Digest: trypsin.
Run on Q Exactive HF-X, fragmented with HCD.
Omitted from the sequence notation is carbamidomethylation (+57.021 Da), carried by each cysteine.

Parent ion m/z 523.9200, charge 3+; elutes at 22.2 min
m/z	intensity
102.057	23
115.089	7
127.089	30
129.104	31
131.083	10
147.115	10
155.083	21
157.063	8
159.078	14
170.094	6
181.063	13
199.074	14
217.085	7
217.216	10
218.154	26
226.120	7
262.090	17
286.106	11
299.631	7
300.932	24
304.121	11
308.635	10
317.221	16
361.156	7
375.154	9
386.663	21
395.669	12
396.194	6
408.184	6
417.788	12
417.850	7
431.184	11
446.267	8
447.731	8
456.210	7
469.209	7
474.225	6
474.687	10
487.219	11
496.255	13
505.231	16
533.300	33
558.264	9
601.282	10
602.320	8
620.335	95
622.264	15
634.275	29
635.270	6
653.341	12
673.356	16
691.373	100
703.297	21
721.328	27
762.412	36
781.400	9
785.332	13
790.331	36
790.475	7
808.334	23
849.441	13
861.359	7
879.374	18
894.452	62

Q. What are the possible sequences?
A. KDSSSESSAASSEVAK
Probability correct: 99%
Other contenders: none in contention

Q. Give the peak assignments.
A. imm. E = 102.057, y1-18 = 129.104, int. SA-28 = 131.083, y1 = 147.115, int. SA = 159.078, int. SE-18 = 199.074, int. SE = 217.085, y2 = 218.154, b2-18 = 226.120, b6-18(2+) = 308.635, y3 = 317.221, b7(2+) = 361.156, int. ESSA = 375.154, b8-18(2+) = 395.669, b9-18(2+) = 431.184, y4 = 446.267, b5-18 = 487.219, b5 = 505.231, y5 = 533.300, y6-18 = 602.320, y6 = 620.335, b6 = 634.275, y7-18 = 673.356, y7 = 691.373, b7-18 = 703.297, y15(2+) = 721.328, y8 = 762.412, b8-18 = 790.331, b8 = 808.334, y9 = 849.441, b9-18 = 861.359, b9 = 879.374